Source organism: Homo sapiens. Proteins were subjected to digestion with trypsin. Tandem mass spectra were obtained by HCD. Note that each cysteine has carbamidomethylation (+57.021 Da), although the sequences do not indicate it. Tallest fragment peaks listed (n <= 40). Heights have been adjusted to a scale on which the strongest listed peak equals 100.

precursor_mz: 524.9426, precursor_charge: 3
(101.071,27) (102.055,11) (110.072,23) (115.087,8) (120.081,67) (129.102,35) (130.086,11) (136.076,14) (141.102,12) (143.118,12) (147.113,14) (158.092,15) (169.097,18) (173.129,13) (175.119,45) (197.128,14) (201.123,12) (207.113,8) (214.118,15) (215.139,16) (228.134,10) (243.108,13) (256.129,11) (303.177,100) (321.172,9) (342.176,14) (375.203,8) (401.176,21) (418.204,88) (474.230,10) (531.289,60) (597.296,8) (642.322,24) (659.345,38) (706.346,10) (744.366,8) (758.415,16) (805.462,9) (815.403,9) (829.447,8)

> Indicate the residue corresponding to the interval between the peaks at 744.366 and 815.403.
For a gap of 71.037, the match is alanine (A), with residue mass 71.037.

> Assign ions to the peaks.
- y1, 175.119
- y3, 303.177
- y4, 418.204
- y5, 531.289
- y6, 659.345
- y7, 758.415
- y8, 829.447
- b2, 214.118
- b3, 342.176
- b6, 597.296
- b7, 744.366
- b8, 815.403
- y1-NH3, 158.092
- y4-NH3, 401.176
- y6-NH3, 642.322
- int. PA-CO, 141.102
- int. PA, 169.097
- int. VQ, 228.134
- int. NQ, 243.108
- int. PAS, 256.129
- int. PASFA, 474.230
- imm(Q), 101.071
- imm(F), 120.081

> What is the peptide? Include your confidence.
{"VNQPASFAVQLN(deam)GAR": "firm, 99%"}

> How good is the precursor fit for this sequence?
m/z calculated: 524.9425. Resulting error: +0.2 ppm.

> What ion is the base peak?
Peak m/z 303.177 -> y3: the last 3 residues (GAR), charge 1+.

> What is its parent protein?
Filamin-C (FLNC, Q14315), residues 2423 to 2437.